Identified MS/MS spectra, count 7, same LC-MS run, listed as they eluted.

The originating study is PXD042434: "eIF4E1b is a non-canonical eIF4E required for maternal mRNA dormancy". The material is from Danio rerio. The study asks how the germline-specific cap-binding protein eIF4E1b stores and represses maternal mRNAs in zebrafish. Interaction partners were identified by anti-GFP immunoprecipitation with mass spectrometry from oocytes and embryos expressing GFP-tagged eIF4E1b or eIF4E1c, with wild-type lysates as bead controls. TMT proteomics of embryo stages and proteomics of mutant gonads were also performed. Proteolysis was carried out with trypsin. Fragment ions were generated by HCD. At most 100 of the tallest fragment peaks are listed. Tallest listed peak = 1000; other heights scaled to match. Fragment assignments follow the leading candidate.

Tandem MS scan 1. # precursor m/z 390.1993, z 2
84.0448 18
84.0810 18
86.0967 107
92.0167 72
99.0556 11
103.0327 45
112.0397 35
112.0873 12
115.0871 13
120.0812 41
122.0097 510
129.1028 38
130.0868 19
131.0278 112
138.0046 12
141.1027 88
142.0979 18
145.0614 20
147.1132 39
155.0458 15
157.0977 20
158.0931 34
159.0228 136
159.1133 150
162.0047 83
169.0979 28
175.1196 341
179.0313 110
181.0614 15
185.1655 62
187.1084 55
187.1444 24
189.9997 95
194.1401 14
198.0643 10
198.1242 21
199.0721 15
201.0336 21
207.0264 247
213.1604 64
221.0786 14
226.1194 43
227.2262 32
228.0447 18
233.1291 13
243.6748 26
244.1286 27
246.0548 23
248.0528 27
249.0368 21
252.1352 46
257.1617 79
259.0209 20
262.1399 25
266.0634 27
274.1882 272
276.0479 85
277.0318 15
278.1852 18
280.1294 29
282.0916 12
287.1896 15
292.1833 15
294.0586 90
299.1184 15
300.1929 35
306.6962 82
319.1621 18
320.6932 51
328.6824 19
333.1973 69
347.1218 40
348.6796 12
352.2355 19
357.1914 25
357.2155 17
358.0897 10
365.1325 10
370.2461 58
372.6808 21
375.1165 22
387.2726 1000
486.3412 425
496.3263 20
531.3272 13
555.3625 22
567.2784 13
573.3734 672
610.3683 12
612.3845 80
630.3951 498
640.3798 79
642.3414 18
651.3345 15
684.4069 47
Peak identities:
y1+ +R	175.1196
y2+ +V	274.1882
y3+ +L	387.2726
y4+ +V	486.3412
y4++	243.6748
y5+ +S	573.3734
y5++	287.1896
y6+ +G	630.3951
b2+ +C[+45.9877]G	207.0264
b3+ +S	294.0586
y1-NH3+	158.0931
y2-NH3+	257.1617
y3-NH3+	370.2461
y5-H2O+	555.3625
y5-H2O++	278.1852
y6-H2O+	612.3845
y6-H2O++	306.6962
b3-H2O+	276.0479
b4-H2O+	375.1165
a1+	122.0097
a2+	179.0313
a3+	266.0634
GS internal	145.0614
SV-CO internal	159.1133
SV-H2O internal	169.0979
VL-CO internal	185.1655
SV internal	187.1084
VL internal	213.1604
GSV-H2O internal	226.1194
GSV internal	244.1286
SVL internal	300.1929
GSVL internal	357.2155
imm. L/I	86.0967
imm. R-NH3	112.0873
Ranked matches:
  C[+45.9877]GSVLVR (90%)

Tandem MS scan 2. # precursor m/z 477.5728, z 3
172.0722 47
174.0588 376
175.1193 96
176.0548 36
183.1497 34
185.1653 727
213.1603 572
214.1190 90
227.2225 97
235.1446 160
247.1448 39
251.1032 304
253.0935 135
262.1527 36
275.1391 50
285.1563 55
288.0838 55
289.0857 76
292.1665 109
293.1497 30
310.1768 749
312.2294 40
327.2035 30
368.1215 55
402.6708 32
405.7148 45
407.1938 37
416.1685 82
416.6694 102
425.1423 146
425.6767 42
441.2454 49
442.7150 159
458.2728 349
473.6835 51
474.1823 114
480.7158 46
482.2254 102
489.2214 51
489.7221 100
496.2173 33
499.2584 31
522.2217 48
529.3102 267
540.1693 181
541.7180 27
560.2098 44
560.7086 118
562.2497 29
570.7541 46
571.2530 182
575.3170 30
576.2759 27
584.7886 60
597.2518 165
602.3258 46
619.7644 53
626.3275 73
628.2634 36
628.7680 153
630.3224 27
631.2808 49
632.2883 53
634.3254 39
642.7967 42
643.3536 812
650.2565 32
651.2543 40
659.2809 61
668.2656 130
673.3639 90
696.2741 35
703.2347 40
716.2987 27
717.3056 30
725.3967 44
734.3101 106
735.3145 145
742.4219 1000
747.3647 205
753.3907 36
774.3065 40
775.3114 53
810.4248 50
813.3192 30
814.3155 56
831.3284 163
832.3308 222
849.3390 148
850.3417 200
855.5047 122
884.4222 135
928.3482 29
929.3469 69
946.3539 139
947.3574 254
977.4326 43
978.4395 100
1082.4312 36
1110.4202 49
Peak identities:
y1+ +R	175.1193
y2+ +S	262.1527
y5+ +EAL	575.3170
y7+ +GD	747.3647
y8+ +H	884.4222
y8++	442.7150
y9++ +I	499.2584
y11++ +GN	584.7886
y12++ +V	634.3254
b11-H2O++	576.2759
a2+	235.1446
a3+	292.1665
Ranked matches:
  YVGNIHGDEALSR (90%)
Apparently also in the isolation window: VLVNAPVSR (2+, m/z 477.79): b2+ 213.1603, b3+ 312.2294, y4+ 458.2728, y5+ 529.3102, y6+ 643.3536, y7+ 742.4219, y8+ 855.5047

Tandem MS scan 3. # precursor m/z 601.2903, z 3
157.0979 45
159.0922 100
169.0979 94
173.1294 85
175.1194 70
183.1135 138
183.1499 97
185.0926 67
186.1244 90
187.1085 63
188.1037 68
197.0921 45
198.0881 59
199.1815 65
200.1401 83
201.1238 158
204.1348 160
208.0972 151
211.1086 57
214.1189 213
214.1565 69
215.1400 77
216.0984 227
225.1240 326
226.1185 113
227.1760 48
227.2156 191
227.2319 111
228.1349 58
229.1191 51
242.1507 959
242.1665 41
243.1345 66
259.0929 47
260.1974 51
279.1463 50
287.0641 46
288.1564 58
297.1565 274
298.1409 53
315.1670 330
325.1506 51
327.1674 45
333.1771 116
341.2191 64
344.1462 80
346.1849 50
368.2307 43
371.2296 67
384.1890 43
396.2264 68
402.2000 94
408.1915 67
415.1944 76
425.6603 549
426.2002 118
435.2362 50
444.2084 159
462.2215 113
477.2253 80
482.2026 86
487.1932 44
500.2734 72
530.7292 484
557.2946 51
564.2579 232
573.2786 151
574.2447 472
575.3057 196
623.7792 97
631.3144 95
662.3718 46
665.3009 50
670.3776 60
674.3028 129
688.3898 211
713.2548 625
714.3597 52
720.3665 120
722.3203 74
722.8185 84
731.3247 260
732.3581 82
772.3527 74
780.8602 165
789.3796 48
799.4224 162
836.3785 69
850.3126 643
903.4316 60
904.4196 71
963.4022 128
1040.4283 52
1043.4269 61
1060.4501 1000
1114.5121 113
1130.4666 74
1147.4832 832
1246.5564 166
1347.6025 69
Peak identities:
y1+ +R	175.1194
y3+ +NG	346.1849
y4+ +M	477.2253
y5+ +S	564.2579
y6+ +C[+45.9877]	713.2548
y7+ +H	850.3126
y7++	425.6603
y8+ +I	963.4022
y8++	482.2026
y9+ +P	1060.4501
y9++	530.7292
y10+ +S	1147.4832
y10++	574.2447
y11+ +V	1246.5564
y11++	623.7792
y12+ +T	1347.6025
y12++	674.3028
y13++ +N	731.3247
y14++ +V	780.8602
b2+ +LQ	242.1507
b3+ +V	341.2191
y9-NH3+	1043.4269
y10-NH3+	1130.4666
y12-H2O++	665.3009
y13-H2O++	722.3203
y13-NH3++	722.8185
y14-NH3++	772.3527
y15-NH3++	836.3785
b2-NH3+	225.1240
a2+	214.1565
SP-CO internal	157.0979
VS-H2O internal	169.0979
TV-CO internal	173.1294
TV-H2O internal	183.1135
SP internal	185.0926
VN-CO internal	186.1244
VS internal	187.1085
NT-CO internal	188.1037
NT-H2O internal	198.0881
QV-CO internal	200.1401
TV internal	201.1238
VN internal	214.1189
NT internal	216.0984
QV internal	228.1349
HC[+45.9877] internal	287.0641
TVS internal	288.1564
VNT-H2O internal	297.1565
VNT internal	315.1670
NTVS internal	402.2000
SPIH internal	435.2362
Ranked matches:
  LQVNTVSPIHC[+45.9877]SMNGR (90%)

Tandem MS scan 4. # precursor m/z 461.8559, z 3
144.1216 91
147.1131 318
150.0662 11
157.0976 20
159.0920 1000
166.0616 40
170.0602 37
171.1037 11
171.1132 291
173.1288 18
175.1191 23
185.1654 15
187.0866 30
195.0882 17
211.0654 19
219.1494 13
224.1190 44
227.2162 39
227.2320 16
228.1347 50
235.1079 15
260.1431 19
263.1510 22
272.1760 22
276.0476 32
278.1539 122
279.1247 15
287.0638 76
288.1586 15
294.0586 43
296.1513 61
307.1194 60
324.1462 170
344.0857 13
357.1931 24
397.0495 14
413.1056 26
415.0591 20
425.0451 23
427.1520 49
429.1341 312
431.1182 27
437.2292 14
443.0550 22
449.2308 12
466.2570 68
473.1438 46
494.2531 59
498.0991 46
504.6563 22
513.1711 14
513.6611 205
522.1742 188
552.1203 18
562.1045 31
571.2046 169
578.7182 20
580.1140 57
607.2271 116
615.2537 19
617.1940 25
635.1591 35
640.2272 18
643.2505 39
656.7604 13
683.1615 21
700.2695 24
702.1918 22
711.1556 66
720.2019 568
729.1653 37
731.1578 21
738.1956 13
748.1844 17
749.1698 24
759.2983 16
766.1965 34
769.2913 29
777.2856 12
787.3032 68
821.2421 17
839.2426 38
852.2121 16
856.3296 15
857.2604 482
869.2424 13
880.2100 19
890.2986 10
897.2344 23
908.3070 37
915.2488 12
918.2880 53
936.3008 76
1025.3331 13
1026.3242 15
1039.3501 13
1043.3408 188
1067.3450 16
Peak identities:
y1+ +K	147.1131
y2+ +M	278.1539
y3+ +C[+45.9877]	427.1520
y5+ +GS	571.2046
y6+ +C[+45.9877]	720.2019
y7+ +H	857.2604
y7++	429.1341
y8+ +W	1043.3408
y8++	522.1742
y9++ +I	578.7182
y10++ +G	607.2271
y11++ +V	656.7604
b2+ +AV	171.1132
b3+ +G	228.1347
y2-H2O+	260.1431
y6-H2O+	702.1918
y7-H2O+	839.2426
y8-H2O+	1025.3331
y8-H2O++	513.1711
y8-NH3++	513.6611
VG internal	157.0976
C[+45.9877]GS-H2O internal	276.0476
HC[+45.9877] internal	287.0638
C[+45.9877]GS internal	294.0586
WH-CO internal	296.1513
WH internal	324.1462
HC[+45.9877]G internal	344.0857
GIW internal	357.1931
HC[+45.9877]GS internal	431.1182
IWH internal	437.2292
C[+45.9877]GSC[+45.9877] internal	443.0550
WHC[+45.9877] internal	473.1438
GIWH internal	494.2531
imm. W	159.0920
Ranked matches:
  AVGIWHC[+45.9877]GSC[+45.9877]MK (90%)

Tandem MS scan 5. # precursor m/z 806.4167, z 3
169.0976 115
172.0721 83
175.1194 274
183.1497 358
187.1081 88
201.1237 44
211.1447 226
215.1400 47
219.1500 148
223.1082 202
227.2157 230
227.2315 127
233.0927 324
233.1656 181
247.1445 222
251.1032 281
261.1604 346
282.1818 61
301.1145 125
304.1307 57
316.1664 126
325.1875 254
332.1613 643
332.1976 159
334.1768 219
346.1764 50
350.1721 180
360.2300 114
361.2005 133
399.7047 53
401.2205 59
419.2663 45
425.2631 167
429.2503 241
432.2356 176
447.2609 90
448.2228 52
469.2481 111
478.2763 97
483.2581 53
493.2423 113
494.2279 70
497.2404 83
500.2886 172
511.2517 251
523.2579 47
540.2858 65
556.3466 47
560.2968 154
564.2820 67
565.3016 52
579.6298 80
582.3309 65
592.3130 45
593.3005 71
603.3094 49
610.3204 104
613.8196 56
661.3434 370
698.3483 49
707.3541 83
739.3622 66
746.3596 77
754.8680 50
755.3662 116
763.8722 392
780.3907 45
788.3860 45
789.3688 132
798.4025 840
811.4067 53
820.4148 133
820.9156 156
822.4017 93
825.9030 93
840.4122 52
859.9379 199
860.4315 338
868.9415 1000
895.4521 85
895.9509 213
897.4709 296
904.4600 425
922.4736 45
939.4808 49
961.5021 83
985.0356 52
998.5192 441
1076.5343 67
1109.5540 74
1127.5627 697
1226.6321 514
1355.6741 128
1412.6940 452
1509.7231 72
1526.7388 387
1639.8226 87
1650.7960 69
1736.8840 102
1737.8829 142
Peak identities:
y1+ +R	175.1194
y2+ +W	361.2005
y3+ +A	432.2356
y4+ +Q	560.2968
y5+ +T	661.3434
y6+ +H	798.4025
y6++	399.7047
y7+ +V	897.4709
y8+ +T	998.5192
y9+ +E	1127.5627
y9++	564.2820
y10+ +V	1226.6321
y10++	613.8196
y11+ +E	1355.6741
y12+ +G	1412.6940
y13+ +N	1526.7388
y13++	763.8722
y14+ +L	1639.8226
y14++	820.4148
y15+ +P	1736.8840
y15++	868.9415
y16++ +A	904.4600
b2+ +YS	251.1032
b3+ +V	350.1721
b4+ +F	497.2404
b5+ +L	610.3204
y6-H2O+	780.3907
y9-H2O+	1109.5540
y13-NH3+	1509.7231
y13-H2O++	754.8680
y13-NH3++	755.3662
y14-H2O++	811.4067
y15-H2O++	859.9379
y15-NH3++	860.4315
y16-H2O++	895.4521
y16-NH3++	895.9509
b2-H2O+	233.0927
b3-H2O+	332.1613
b5-H2O+	592.3130
a2+	223.1082
a4+	469.2481
a5+	582.3309
AP internal	169.0976
NG internal	172.0721
PL-CO internal	183.1497
SV internal	187.1081
TV internal	201.1237
PL internal	211.1447
VF-CO internal	219.1500
FL-CO internal	233.1656
VF internal	247.1445
FL internal	261.1604
LAP internal	282.1818
NGE internal	301.1145
SVF-H2O internal	316.1664
PLN internal	325.1875
FLA internal	332.1976
SVF internal	334.1768
VFL internal	360.2300
FLAP internal	429.2503
SVFL internal	447.2609
PLNGE internal	511.2517
y14++ isotope	820.9156
y15+ isotope	1737.8829
Ranked matches:
  YSVFLAPLNGEVETVHTQAWR (99%)

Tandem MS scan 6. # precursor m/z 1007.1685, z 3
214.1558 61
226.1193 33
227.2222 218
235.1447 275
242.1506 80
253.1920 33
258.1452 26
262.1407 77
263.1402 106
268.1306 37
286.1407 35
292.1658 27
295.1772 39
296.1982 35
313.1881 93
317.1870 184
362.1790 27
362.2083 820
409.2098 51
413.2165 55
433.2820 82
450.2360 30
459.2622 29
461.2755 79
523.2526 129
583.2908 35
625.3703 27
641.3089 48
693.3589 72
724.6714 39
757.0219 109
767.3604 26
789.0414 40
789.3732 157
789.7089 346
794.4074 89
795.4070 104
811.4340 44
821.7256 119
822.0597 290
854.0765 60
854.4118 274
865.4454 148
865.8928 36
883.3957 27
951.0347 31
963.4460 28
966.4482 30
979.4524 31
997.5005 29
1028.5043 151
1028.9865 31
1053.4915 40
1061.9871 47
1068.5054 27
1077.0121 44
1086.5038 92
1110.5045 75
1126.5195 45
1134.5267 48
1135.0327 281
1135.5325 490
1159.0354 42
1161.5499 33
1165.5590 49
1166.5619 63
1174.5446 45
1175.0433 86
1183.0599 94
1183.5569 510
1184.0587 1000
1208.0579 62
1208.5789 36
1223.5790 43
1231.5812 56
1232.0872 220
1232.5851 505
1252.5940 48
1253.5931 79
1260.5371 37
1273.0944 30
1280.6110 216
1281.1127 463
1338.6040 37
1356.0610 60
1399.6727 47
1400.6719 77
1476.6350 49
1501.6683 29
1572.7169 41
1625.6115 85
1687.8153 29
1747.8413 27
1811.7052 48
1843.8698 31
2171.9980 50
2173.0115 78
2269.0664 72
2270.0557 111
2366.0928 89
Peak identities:
y2+ +DK	262.1407
y3+ +F	409.2098
y4+ +N	523.2526
y6+ +GI	693.3589
y7+ +T	794.4074
y8+ +A	865.4454
y9+ +Y	1028.5043
y10+ +H	1165.5590
y10++	583.2908
y11+ +S	1252.5940
y12+ +F	1399.6727
y20++	1134.5267
y21++ +P	1183.0599
y22++ +P	1231.5812
b3+ +VVY	362.2083
b4+ +V	461.2755
y19-H2O++	1077.0121
y21-NH3++	1174.5446
a4+	433.2820
PPP internal	292.1658
VYVP internal	459.2622
y10+ isotope	1166.5619
y21-NH3++ isotope	1175.0433
y12+ isotope	1400.6719
Ranked matches:
  VVYVPPPPPEEESSIFSHYATGINFDK (98%)

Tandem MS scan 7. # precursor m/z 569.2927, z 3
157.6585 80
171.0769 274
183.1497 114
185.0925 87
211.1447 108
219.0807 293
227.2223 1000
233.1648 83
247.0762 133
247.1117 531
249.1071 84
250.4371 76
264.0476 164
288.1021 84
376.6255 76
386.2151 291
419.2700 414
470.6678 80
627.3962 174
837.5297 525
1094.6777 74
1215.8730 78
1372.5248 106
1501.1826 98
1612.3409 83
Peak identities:
y4+	386.2151
y6+ +IK	627.3962
y8+ +PI	837.5297
y8++	419.2700
b2+ +DM	247.0762
a2+	219.0807
Ranked matches:
  DMC[+45.9877]NVFLPIIKPGGR (90%)